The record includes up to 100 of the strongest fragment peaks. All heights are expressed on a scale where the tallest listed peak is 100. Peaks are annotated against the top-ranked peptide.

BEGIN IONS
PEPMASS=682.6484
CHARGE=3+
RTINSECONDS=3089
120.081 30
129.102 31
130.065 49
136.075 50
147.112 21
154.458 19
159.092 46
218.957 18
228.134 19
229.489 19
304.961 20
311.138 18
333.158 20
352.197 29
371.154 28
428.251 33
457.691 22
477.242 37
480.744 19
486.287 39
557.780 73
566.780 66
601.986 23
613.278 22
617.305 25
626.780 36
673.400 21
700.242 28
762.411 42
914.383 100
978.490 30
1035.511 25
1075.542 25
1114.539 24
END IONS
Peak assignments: 147.112 -> y1 +K; 477.242 -> y4 +GWS; 762.411 -> y7 +TAL; 978.490 -> y9 +TD; 1035.511 -> y10 +G; 566.780 -> y11++ +P; 352.197 -> b3 +TLH; 613.278 -> b5 +C(cam)T; 914.383 -> b7 +WD; 457.691 -> b7++; 129.102 -> y1-H2O; 480.744 -> y9-H2O++; 1114.539 -> y11-H2O; 557.780 -> y11-H2O++; 371.154 -> internal-DPGT; 159.092 -> Imm-W
Call: TLHC(cam)TWDPGTDTALGWSK
Conf.: 0.90
Modifications: carbamidomethylation on C4
Calculated mass: 2044.9313 Da
Precursor error: -3.9 ppm
Share of listed intensity explained: 55%
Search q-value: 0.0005
From protein: Oncostatin-M-specific receptor subunit beta (OSMR, Q99650)
Protein's organism: Homo sapiens
Order taken from the database: T1-H3, C4-T5, W6-D7, T10-D11, T12-L14, G15-S17

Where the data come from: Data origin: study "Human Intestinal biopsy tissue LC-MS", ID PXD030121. The sample was taken from Homo sapiens. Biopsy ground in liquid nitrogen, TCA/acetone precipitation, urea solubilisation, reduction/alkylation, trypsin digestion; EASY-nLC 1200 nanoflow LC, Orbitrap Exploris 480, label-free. Sample conditions: material: colon biopsy tissue; clinical group: severe ulcerative colitis; treatment: none (no infliximab history). The proteins were cleaved with trypsin. Fragmentation: HCD; instrument: Orbitrap Exploris 480.